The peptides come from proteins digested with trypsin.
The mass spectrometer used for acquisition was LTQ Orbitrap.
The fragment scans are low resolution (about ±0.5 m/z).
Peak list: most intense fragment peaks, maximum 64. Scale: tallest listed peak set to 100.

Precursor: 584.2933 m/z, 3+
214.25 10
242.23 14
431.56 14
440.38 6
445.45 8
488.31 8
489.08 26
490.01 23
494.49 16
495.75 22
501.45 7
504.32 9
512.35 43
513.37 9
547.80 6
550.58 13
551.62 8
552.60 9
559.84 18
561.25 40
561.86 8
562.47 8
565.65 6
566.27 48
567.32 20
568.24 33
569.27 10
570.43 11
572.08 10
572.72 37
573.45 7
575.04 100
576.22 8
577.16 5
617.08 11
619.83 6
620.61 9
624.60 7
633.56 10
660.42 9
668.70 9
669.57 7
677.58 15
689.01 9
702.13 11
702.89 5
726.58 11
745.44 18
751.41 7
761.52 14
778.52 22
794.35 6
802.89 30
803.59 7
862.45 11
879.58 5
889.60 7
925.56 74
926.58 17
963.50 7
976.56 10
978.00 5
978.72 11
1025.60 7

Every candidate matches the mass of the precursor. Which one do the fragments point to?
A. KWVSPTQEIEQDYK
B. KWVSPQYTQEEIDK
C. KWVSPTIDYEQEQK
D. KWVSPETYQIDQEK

Best fit: B
Matching b and y ions: 4 for A, 19 for B, 4 for C and 8 for D.

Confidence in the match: 0.99
Peak assignments: y4 (504.32), y5 (633.56), y6 (761.52), y7 (862.45), y8 (1025.60), b4 (501.45), b6 (726.58), b7 (889.60), b7++ (445.45), b8++ (495.75), b9++ (559.84), b10++ (624.60), b11++ (689.01), b12++ (745.44), y10-H2O++ (617.08), a5 (570.43), b13++ or y13-H2O++ (802.89)